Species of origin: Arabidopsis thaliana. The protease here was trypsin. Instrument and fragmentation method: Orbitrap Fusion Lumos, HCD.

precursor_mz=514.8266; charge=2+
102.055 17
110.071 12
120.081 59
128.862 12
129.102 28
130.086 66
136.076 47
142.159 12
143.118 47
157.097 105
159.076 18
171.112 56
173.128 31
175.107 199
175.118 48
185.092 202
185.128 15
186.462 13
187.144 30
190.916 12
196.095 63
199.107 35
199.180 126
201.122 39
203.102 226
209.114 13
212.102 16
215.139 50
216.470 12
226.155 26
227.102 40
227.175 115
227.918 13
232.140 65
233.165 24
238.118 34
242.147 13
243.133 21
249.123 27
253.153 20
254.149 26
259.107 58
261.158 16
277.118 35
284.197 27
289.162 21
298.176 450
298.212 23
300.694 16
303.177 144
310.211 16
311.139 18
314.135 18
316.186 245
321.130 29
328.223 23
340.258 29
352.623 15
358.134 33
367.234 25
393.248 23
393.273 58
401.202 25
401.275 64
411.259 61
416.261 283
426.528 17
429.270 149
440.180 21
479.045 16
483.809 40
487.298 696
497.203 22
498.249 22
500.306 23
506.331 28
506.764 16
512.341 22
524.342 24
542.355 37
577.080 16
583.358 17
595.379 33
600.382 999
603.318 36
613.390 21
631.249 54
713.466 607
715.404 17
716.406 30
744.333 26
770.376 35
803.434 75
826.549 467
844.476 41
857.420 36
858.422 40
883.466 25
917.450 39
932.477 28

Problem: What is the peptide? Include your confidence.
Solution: TTLLLALAGR 0.99

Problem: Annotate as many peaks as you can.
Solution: 600.38 y(6); 487.30 y(5); 713.47 y(7); 826.55 y(8); 298.18 b(3)-H2O; 416.26 y(4); 316.19 b(3); 203.10 b(2); 185.09 b(2)-H2O; 175.11 a(2); 429.27 b(4); 303.18 y(3); 199.18 internal LL-CO; 227.18 internal LL; 232.14 y(2); 401.28 a(4); 411.26 b(4)-H2O; 215.14 internal TL; 175.12 y(1); 542.36 b(5); 595.38 b(6)-H2O; 187.14 internal TL-CO; 340.26 internal LLL; 524.34 b(5)-H2O; 298.21 internal LLA; 328.22 internal TLL; 613.39 b(6); 583.36 y(6)-NH3; 300.69 y(6)++; 310.21 internal TLL-H2O; 185.13 internal LA

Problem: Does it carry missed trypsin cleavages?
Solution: Zero missed sites.

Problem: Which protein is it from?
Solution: ABC transporter G family member 32 (ABCG32, O81016), residues 175 to 184 (other genes whose proteins hold it: 1).

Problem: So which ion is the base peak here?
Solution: m/z 600.382 corresponds to y(6), i.e. the last 6 residues (LALAGR), charge 1+.